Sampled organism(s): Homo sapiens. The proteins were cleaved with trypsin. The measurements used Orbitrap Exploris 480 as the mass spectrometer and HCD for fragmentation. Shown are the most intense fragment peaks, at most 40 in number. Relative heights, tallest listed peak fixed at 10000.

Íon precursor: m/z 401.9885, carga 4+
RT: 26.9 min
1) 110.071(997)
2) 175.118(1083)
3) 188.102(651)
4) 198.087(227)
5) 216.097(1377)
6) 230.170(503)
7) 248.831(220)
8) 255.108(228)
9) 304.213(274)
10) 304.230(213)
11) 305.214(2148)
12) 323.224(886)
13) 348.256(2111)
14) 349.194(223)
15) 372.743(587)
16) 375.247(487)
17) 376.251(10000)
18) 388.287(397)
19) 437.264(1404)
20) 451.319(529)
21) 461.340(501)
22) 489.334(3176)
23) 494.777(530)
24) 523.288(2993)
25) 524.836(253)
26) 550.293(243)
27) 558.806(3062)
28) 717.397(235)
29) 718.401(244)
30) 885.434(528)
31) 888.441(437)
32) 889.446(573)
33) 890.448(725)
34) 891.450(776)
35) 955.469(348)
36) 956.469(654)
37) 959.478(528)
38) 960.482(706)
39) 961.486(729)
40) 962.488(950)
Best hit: (tmtpro)-AIAGDEHK(tmtpro)R (very high, 99%)
Modifications: a TMTpro tag on the N-terminus and a TMTpro tag on K8
Calculated mass: 1603.9291 Da
Mass error: -2.6 ppm
Share of listed intensity explained: 69%
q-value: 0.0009
From protein: Serine/threonine-protein phosphatase 5 (PPP5C, P53041)
Residues: 151-159
Organism: Homo sapiens
Measured neutral mass: 1603.925 Da
Fragment matches:
1) 110.071(997) imm(H)
2) 175.118(1083) y1
3) 188.102(651) ?
4) 198.087(227) ?
5) 216.097(1377) ?
6) 230.170(503) ?
7) 248.831(220) y3(3+)
8) 255.108(228) ?
9) 304.213(274) y2(2+)
10) 304.230(213) ?
11) 305.214(2148) tag ion
12) 323.224(886) ?
13) 348.256(2111) a1
14) 349.194(223) y6(3+)
15) 372.743(587) y3(2+)
16) 375.247(487) ?
17) 376.251(10000) b1
18) 388.287(397) ?
19) 437.264(1404) y4(2+)
20) 451.319(529) ?
21) 461.340(501) a2
22) 489.334(3176) b2
23) 494.777(530) y5(2+)
24) 523.288(2993) y6(2+)
25) 524.836(253) ?
26) 550.293(243) y7-17(2+)
27) 558.806(3062) y7(2+)
28) 717.397(235) ?
29) 718.401(244) ?
30) 885.434(528) ?
31) 888.441(437) ?
32) 889.446(573) ?
33) 890.448(725) ?
34) 891.450(776) ?
35) 955.469(348) ?
36) 956.469(654) ?
37) 959.478(528) ?
38) 960.482(706) ?
39) 961.486(729) ?
40) 962.488(950) ?